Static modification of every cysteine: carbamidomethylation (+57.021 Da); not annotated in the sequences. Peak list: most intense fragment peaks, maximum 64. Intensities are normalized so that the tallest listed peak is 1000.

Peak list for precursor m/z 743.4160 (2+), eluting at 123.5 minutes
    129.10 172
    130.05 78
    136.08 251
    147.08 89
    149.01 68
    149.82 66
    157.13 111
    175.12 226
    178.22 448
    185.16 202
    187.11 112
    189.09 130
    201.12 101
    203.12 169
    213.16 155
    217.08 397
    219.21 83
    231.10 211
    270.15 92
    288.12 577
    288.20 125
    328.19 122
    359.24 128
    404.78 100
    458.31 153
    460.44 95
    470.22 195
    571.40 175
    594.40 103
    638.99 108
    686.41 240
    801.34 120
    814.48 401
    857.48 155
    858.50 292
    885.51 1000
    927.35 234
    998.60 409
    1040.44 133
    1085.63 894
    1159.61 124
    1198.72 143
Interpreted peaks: {"y1+": 175.12, "y2+": 288.20, "y3+": 359.24, "y4+": 458.31, "y5+": 571.40, "y6+": 686.41, "y7+": 814.48, "y8+": 885.51, "y9+": 998.60, "y10+": 1085.63, "y11+": 1198.72, "b2+": 217.08, "b3+": 288.12, "b5-H2O+": 470.22, "a2+": 189.09, "IV-CO internal": 185.16, "LS internal": 201.12, "IV internal": 213.16, "DIV internal": 328.19}
Rank 1: SEALSIAQDIVALR
Est. probability: 0.99
PTMs: none; Chemical formula: C64H112N18O22; Precursor mass error: -1.6 ppm; Intensity explained: 63%; Backbone bonds with an ion: 12 of 13; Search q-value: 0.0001; Precursor neutral mass: 1484.817 Da; Residues the ladder does not order: S1-E2

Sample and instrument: Sample from Homo sapiens. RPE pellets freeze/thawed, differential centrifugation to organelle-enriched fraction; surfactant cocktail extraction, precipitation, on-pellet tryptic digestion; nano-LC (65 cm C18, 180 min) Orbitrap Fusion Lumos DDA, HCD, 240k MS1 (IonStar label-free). Sample details: material: retinal pigment epithelium, organelle-enriched fraction; clinical group: early AMD (Minnesota Grading System stage 2). Digestion: trypsin. For these measurements the instrument was Orbitrap Fusion Lumos.